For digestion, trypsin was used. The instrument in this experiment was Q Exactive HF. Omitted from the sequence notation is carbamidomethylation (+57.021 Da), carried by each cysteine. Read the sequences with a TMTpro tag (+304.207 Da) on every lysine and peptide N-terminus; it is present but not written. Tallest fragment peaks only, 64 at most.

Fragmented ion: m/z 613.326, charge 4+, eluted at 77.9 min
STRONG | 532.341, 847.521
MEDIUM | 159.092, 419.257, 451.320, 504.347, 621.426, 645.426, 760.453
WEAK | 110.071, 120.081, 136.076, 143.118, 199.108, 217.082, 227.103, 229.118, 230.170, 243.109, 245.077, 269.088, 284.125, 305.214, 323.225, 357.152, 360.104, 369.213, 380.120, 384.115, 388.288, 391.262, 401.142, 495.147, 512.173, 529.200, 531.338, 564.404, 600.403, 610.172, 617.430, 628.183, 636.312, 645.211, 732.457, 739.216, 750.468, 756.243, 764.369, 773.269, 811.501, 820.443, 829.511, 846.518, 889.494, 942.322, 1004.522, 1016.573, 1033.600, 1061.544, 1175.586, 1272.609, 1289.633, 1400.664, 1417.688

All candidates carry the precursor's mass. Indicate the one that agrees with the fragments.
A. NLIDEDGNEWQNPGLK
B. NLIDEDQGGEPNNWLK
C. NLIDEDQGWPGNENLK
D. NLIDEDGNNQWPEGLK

(D)
Matched b and y fragment ions: 11 for A, 9 for B, 8 for C and 16 for D.

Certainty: secure, 99%
Fragment ions:
159.092	W immonium
199.108	internal PE-CO
217.082	internal DE-CO
227.103	internal PE
229.118	internal ID
243.109	internal NQ
245.077	internal DE
284.125	internal PEG
305.214	cleaved tag
357.152	internal NNQ
360.104	internal DED
391.262	a1
401.142	internal DGNN
419.257	b1
451.320	y1
504.347	a2
532.341	b2
564.404	y2
617.430	a3
621.426	y3
645.426	b3
732.457	y4-H2O
750.468	y4
760.453	b4
829.511	y5-H2O
847.521	y5
889.494	b5
1004.522	b6
1016.573	y6-NH3
1033.600	y6
1061.544	b7
1175.586	b8
1272.609	b9-NH3
1289.633	b9
1400.664	b10-NH3
1417.688	b10